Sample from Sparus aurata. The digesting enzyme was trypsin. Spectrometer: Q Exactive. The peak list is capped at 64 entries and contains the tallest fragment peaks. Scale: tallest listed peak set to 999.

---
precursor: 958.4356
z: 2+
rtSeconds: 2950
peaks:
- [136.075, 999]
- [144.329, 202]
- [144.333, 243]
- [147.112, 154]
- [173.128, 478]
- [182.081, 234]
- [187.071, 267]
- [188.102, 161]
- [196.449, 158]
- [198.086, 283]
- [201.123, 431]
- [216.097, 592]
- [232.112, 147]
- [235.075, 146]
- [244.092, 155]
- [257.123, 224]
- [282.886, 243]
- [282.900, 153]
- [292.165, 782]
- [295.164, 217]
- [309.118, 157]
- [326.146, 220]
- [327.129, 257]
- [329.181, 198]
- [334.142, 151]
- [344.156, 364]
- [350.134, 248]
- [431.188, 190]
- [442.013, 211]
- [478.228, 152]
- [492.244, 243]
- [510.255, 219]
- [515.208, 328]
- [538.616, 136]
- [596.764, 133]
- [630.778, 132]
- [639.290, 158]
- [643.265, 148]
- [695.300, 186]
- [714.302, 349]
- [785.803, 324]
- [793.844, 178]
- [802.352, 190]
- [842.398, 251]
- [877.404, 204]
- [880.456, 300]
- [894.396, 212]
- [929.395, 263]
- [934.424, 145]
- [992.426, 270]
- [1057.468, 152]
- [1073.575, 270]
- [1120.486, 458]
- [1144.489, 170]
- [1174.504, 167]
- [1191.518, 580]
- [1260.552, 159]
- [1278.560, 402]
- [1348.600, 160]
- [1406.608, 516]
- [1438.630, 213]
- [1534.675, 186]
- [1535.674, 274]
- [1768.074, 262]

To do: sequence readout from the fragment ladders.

Neutral mass 1914.857 Da (precursor m/z 958.4356, 2+).

Take water plus a proton (19.018) as the start and read the y series from the C-terminus:
y1 182.081: +163.063 = Y
y2 295.164: +113.083 = L/I
y4 510.255: +215.091 = a gap that fits N + T, or Q + S (order open)
y? 1438.630: +928.375 = a stretch that the mass alone does not identify
How far from the last y ion to MH+? 477.23 = a stretch that the mass alone does not identify

b-ion ladder, read starting at the N-terminus, from a single proton (1.007):
b? 187.071: +186.064 = a gap that fits W, or A + D, or E + G (order open)
b? 350.134: +163.063 = Y
b? 478.228: +128.094 = K
b? 877.404: +399.176 = a stretch that the mass alone does not identify
b? 992.426: +115.022 = D
b? 1120.486: +128.060 = Q
b? 1191.518: +71.032 = A
b? 1278.560: +87.042 = S
b? 1406.608: +128.048 = Q
b? 1534.675: +128.067 = Q
The last b ion falls 363.18 short of MH+ minus water, which corresponds to a stretch that the mass alone does not identify

b 1534.675 plus y 295.164 differs from the neutral mass plus two protons by 87.03 = S

The steps fix (186.064 Da)YK(399.176 Da)DQASQQSLY, where a mass stands for residues that they leave open. Any L could be I.

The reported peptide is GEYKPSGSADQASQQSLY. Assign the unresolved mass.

Gap 186.064 -> GE (186.064)
Gap 399.176 -> PSGSA (399.175)
Total: 1914.860 Da calculated, 1914.857 Da from the precursor.

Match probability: 99%
Interpreted peaks:
y1	182.08
y2	295.16
y4	510.26
y14	1438.63
b2	187.07
b3	350.13
b4	478.23
b9	877.40
b10	992.43
b11	1120.49
b12	1191.52
b13	1278.56
b14	1406.61
b15	1534.68
y4-H2O	492.24
b12-NH3	1174.50
b13-H2O	1260.55
b13-H2O 2+	630.78
b14-NH3 2+	695.30
b16-H2O 2+	802.35
internal-GSA-H2O	198.09
internal-GSA	216.10
internal-SQQ-H2O	326.15
internal-QSL	329.18
internal-SQQ	344.16
internal-SQQS	431.19
internal-PSGSAD	515.21
immonium Y	136.08
b15 isotope	1535.67